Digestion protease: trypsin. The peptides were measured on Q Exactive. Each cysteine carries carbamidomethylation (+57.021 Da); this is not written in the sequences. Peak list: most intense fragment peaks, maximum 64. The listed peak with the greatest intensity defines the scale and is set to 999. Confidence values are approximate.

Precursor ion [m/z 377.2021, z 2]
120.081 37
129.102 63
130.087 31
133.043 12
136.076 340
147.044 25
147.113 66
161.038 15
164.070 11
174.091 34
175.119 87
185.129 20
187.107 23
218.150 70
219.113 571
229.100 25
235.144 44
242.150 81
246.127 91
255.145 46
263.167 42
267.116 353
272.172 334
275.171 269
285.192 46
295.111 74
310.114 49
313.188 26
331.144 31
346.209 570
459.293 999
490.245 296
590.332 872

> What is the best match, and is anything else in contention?
YMIAGAK, 99%

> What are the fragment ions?
y(1)-H2O	129.102
y(1)-NH3	130.087
imm. Y	136.076
y(1)	147.113
internal IA	185.129
y(2)	218.150
internal IAG	242.150
a(2)	267.116
y(3)	275.171
b(2)	295.111
internal IAGA	313.188
y(4)	346.209
y(5)	459.293
y(6)	590.332

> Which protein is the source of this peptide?
Myosin-11 (MYH11, P35749), residues 286 to 292.

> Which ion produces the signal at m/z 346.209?
What appears at m/z 346.209 is y(4), namely the last 4 residues (AGAK), charge 1+.

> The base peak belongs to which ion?
m/z 459.293 is y(5): the last 5 residues (IAGAK), charge 1+.

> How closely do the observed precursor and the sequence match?
A theoretical m/z of 377.2018 puts the error at +0.7 ppm.